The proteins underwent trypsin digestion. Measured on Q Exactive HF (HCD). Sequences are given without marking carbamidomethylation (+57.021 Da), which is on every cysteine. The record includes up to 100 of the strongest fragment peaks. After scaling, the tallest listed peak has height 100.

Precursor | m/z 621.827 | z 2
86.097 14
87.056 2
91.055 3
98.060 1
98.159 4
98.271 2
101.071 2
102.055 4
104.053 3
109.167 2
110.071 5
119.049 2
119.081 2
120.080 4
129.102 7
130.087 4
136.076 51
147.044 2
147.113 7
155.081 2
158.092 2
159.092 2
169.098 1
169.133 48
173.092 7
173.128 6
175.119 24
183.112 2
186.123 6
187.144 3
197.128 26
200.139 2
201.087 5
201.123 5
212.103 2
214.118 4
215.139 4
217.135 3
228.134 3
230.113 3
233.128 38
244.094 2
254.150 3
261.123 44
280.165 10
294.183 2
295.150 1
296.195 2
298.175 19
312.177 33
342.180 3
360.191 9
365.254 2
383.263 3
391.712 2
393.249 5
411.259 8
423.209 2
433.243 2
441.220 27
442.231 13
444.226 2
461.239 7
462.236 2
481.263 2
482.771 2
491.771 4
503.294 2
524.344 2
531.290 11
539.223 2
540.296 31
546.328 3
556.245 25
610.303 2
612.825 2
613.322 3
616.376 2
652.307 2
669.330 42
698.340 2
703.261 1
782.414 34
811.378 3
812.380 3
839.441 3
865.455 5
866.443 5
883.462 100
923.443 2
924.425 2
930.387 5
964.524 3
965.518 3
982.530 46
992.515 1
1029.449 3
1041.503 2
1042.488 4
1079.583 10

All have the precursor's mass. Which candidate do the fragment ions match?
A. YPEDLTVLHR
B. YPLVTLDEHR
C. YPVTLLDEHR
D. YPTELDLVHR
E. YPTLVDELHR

Best fit: C
Matched b and y ions by option: 7 for A, 10 for B, 16 for C, 7 for D and 8 for E.

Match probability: 0.99
Matched peaks:
175.119,y(1) +R
312.177,y(2) +H
441.220,y(3) +E
556.245,y(4) +D
669.330,y(5) +L
782.414,y(6) +L
391.712,y(6)^2+
883.462,y(7) +T
442.231,y(7)^2+
982.530,y(8) +V
491.771,y(8)^2+
1079.583,y(9) +P
540.296,y(9)^2+
261.123,b(2) +YP
360.191,b(3) +V
461.239,b(4) +T
158.092,y(1)-17
295.150,y(2)-17
423.209,y(3)-18
539.223,y(4)-17
652.307,y(5)-17
865.455,y(7)-18
866.443,y(7)-17
964.524,y(8)-18
531.290,y(9)-18^2+
342.180,b(3)-18
233.128,a(2)
433.243,a(4)
612.825,p-18^2+
169.133,internal-PV-28
173.128,internal-VT-28
183.112,internal-VT-18
187.144,internal-TL-28
197.128,internal-PV
201.123,internal-VT
215.139,internal-TL
280.165,internal-PVT-18
298.175,internal-PVT
411.259,internal-PVTL
524.344,internal-PVTLL
86.097,L/I immonium
102.055,E immonium
110.071,H immonium
136.076,Y immonium
613.322,p-18^2+ M+1